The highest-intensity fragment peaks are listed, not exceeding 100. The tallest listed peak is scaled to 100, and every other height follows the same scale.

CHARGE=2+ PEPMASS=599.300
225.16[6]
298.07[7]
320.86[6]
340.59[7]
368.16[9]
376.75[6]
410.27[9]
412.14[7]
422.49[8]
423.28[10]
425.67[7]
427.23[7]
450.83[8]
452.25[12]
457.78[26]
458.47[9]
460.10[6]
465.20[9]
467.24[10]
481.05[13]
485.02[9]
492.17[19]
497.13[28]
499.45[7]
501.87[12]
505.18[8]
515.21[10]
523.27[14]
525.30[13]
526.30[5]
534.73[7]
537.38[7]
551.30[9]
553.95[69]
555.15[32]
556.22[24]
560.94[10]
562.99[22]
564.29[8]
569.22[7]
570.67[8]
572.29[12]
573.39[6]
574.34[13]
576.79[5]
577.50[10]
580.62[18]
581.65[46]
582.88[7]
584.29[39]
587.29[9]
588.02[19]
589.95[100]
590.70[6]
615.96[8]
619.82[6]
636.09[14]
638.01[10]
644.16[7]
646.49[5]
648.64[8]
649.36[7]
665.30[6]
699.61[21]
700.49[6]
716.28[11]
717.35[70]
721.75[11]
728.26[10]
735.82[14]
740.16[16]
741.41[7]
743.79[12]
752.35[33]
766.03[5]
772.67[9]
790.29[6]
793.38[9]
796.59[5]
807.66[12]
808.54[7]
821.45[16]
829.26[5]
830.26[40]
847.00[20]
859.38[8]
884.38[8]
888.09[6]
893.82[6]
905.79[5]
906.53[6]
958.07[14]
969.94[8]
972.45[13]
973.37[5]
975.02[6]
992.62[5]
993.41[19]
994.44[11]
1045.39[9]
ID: GFYIYQEGSK[Label:13C(6)] - very high
Modifications: a heavy SILAC label on K10 | Molecular formula: C50[13C]6H78N12O17 | Theoretical neutral mass: 1196.5809 Da | Share of listed intensity explained: 31% | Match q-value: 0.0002 | Protein match: Trifunctional enzyme subunit alpha, mitochondrial (Hadha, Q8BMS1) | Species: Mus musculus | Observed mass: 1196.585 Da
Annotation: y(5) (553.95), y(6) (717.35), y(7) (830.26), y(8) (993.41), y(8)^2 (497.13), y(9)^2 (570.67), b(3) (368.16), b(4) (481.05), b(5) (644.16), b(9) (1045.39), parent-H2O^2 (589.95), y(5) M+1 (555.15), y(8) M+1 (994.44)

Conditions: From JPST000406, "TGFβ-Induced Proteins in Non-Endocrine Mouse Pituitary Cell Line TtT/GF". Sample origin: Mus musculus. Sample conditions: strain: TtT/GF; material: cultured cells; silac mix: vehicle (light) and SB431542 TGFβ receptor I inhibitor (heavy); fraction: fraction 13. Digestion protease: trypsin. Acquisition instrument: LTQ Orbitrap. The fragment scans are low resolution (about ±0.5 m/z).